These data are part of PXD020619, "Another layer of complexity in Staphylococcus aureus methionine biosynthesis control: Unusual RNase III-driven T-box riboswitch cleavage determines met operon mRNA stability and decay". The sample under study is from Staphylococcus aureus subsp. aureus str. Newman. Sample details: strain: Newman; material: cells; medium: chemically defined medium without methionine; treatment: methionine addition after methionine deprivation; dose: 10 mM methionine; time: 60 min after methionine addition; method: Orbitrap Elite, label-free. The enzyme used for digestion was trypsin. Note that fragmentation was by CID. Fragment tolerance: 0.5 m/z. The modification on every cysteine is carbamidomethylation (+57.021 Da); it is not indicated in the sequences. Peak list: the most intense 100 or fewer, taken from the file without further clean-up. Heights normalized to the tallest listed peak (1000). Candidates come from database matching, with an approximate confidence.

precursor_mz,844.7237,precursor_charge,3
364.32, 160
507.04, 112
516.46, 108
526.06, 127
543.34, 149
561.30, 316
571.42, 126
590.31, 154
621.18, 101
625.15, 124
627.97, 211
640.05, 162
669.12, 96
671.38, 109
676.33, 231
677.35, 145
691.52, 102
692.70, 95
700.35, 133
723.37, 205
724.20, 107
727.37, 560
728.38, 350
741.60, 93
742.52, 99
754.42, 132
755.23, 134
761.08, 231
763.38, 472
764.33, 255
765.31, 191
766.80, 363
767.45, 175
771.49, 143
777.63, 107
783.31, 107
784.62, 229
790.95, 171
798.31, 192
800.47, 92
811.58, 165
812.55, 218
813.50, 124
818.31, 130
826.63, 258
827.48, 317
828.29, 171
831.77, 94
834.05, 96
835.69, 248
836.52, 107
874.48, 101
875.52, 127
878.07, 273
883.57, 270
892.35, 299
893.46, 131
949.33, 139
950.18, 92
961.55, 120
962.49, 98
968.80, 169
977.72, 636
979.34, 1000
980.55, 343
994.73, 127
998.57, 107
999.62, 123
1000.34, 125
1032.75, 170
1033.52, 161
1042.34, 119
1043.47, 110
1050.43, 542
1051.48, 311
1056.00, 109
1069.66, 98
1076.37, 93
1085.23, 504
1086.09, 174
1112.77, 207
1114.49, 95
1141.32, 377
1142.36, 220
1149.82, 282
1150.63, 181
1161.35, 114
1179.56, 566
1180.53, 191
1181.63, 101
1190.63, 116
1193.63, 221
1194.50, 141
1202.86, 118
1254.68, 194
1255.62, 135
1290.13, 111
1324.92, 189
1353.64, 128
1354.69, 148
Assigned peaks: y5 = 561.30, y6 +D = 676.33, y7 +S = 763.38, y8 +E = 892.35, y9 +S = 979.34, y10 +A = 1050.43, y11 +E = 1179.56, y11++ = 590.31, y12++ +V = 640.05, y14++ +EI = 761.08, y15++ +T = 811.58, y16++ +K = 875.52, y18++ +GF = 977.72, y20++ +SQ = 1085.23, y21++ +E = 1149.82, y21+++ = 766.80, b7 = 783.31, b10++ +KTE = 571.42, b11 +I = 1254.68, b11++ = 627.97, b12 +V = 1353.64, b14++ +EA = 777.63, b22++ = 1193.63, y7 isotope = 764.33, y10 isotope = 1051.48, y11 isotope = 1180.53, b11 isotope = 1255.62
First choice: YAESQGFKTEIVEASESDHGGYK
Certainty: secure
Could also be: none in contention
PTMs: none
Molecular formula: C110H162N28O41
Monoisotopic mass: 2531.1452 Da
Share of listed intensity explained: 41%
Bonds covered: 16 of 22
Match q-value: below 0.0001
Protein: Peptide chain release factor 1 (prfA, A6QIW2)
Species: Staphylococcus aureus
Observed mass: 2531.149 Da
Order not shown by the fragments: Y1-A2, S4-Q5, G6-F7, H19-Y22